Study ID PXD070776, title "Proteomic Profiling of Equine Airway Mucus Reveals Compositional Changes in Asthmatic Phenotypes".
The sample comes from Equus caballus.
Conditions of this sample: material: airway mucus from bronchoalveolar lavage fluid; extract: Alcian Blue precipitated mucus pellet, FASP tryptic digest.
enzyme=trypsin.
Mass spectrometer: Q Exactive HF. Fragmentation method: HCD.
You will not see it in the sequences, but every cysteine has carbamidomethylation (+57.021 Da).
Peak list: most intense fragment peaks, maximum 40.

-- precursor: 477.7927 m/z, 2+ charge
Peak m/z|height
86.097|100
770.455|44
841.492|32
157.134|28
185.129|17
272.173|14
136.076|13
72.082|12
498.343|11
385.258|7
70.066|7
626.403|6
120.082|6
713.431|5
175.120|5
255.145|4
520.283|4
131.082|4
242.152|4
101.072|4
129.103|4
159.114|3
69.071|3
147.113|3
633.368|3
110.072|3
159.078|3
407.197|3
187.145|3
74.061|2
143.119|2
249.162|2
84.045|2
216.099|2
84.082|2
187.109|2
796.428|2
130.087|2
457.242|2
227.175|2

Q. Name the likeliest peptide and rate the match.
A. {"IAGSQLLPR": "99%"}

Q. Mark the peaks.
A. 175.120 -> y1 | 272.173 -> y2 | 385.258 -> y3 | 498.343 -> y4 | 626.403 -> y5 | 713.431 -> y6 | 770.455 -> y7 | 841.492 -> y8 | 185.129 -> b2 | 242.152 -> b3 | 457.242 -> b5 | 255.145 -> y2-NH3 | 157.134 -> a2 | 216.099 -> SQ internal | 227.175 -> LL internal | 70.066 -> imm P | 84.045 -> imm Q-NH3 | 86.097 -> imm L/I | 101.072 -> imm Q

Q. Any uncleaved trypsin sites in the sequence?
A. There are none.